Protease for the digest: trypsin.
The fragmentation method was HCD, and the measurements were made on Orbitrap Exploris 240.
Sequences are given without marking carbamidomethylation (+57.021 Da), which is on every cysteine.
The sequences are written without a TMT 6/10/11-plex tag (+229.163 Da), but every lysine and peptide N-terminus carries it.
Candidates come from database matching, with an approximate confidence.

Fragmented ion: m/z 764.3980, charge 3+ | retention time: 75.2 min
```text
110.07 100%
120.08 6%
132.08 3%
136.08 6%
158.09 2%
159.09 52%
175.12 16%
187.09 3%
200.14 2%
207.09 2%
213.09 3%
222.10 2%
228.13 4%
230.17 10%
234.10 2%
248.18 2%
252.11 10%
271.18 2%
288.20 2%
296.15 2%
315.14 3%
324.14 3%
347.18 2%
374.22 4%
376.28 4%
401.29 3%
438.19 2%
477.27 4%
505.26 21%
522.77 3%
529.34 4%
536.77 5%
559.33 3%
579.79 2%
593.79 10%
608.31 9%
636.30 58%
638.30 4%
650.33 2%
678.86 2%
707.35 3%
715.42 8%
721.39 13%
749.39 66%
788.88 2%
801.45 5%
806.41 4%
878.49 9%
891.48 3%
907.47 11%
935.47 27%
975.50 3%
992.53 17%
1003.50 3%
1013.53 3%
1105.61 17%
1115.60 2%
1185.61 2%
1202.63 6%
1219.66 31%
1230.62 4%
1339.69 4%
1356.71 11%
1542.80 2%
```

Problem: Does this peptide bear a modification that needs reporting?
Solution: No, nothing to report.

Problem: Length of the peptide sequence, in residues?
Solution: It has 16 residues.

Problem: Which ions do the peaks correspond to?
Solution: 110.07 [immonium H], 136.08 [immonium Y], 158.09 [y1-NH3], 159.09 [immonium W], 175.12 [y1], 200.14 [internal NL-CO], 228.13 [internal NL], 230.17 [tag ion], 252.11 [internal HN], 271.18 [y2-NH3], 288.20 [y2], 296.15 [internal WH-CO], 315.14 [internal WQ], 324.14 [internal WH], 374.22 [b2], 401.29 [y3], 438.19 [internal WHN], 477.27 [a3], 505.26 [b3], 529.34 [y4], 536.77 [b7 2+], 593.79 [b8 2+], 608.31 [a4], 636.30 [b4], 650.33 [b9 2+], 678.86 [y10 2+], 707.35 [b10 2+], 715.42 [y5], 721.39 [a5], 749.39 [b5], 788.88 [b11 2+], 878.49 [y6], 907.47 [a6], 935.47 [b6], 975.50 [y7-NH3], 992.53 [y7], 1105.61 [y8], 1202.63 [y9-NH3], 1219.66 [y9], 1339.69 [y10-NH3], 1356.71 [y10], 1542.80 [y11]

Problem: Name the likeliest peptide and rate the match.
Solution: GSMMLWHNLNYWQLLR
Est. probability: 99%

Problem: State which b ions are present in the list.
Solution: b2, b3, b4, b5, b6, b7, b8, b9, b10 and b11.

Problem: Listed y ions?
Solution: y1, y2, y3, y4, y5, y6, y7, y8, y9, y10 and y11.